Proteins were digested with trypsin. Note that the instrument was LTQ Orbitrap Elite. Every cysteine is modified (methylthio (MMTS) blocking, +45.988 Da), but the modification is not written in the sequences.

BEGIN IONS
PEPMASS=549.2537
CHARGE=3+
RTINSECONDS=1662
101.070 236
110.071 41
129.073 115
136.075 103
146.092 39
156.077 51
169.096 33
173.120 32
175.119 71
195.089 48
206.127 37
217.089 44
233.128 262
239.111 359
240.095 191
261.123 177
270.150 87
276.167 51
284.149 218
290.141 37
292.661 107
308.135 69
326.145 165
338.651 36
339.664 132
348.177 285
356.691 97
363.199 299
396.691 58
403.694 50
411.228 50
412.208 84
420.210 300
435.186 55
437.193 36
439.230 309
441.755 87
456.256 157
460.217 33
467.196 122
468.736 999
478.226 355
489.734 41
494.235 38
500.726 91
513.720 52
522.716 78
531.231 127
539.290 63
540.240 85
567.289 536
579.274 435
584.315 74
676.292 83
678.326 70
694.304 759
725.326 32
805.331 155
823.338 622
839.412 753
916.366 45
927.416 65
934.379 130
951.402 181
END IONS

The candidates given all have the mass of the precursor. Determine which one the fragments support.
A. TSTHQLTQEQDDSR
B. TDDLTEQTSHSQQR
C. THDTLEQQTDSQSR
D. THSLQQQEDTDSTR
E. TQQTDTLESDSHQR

Result: D, THSLQQQEDTDSTR. Matched b and y ions per candidate: 1 for A, 1 for B, 2 for C, 17 for D and 1 for E.

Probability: 99%
Labelled peaks:
Q immonium 101.070
H immonium 110.071
y1 175.119
b2 239.111
y2 276.167
b5²⁺ 284.149
y5²⁺ 290.141
b3-H2O 308.135
b3 326.145
y6-H2O²⁺ 338.651
b6-NH3²⁺ 339.664
b6²⁺ 348.177
y3 363.199
b7-NH3²⁺ 403.694
b7²⁺ 412.208
b4 439.230
y4-H2O 460.217
y8-H2O²⁺ 467.196
y4 478.226
y9-H2O²⁺ 531.231
y9²⁺ 540.240
b5 567.289
y5 579.274
y6-H2O 676.292
b6-NH3 678.326
y6 694.304
y7-H2O 805.331
y7 823.338
y8-NH3 934.379
y8 951.402